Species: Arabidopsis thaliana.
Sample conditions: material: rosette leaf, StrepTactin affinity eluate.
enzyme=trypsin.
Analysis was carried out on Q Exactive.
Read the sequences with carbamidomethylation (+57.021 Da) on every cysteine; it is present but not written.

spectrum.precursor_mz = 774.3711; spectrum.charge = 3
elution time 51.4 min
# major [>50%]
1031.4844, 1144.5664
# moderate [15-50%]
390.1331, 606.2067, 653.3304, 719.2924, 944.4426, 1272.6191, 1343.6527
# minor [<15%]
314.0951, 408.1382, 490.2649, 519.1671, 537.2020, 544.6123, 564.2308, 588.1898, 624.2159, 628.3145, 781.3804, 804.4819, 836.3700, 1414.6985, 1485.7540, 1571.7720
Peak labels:
490.2649: y4
653.3304: y5 +Y
781.3804: y6 +Q
944.4426: y7 +Y
1031.4844: y8 +S
1144.5664: y9 +L
1272.6191: y10 +Q
1343.6527: y11 +A
1414.6985: y12 +A
1485.7540: y13 +A
408.1382: b3 +(+27.99)-YTD
624.2159: b5 +ES
836.3700: b7 +LV
390.1331: b3-H2O
519.1671: b4-H2O
606.2067: b5-H2O
719.2924: b6-H2O
Top candidate: (+27.99)-YTDESLVAAAQLSYQYISDR
Est. probability: 50%
Lower-ranked matches: YT(+27.99)DESLVAAAQLSYQYISDR (prob. 30%); other (prob. 20%)
Positional isomers that this scan does not fully resolve.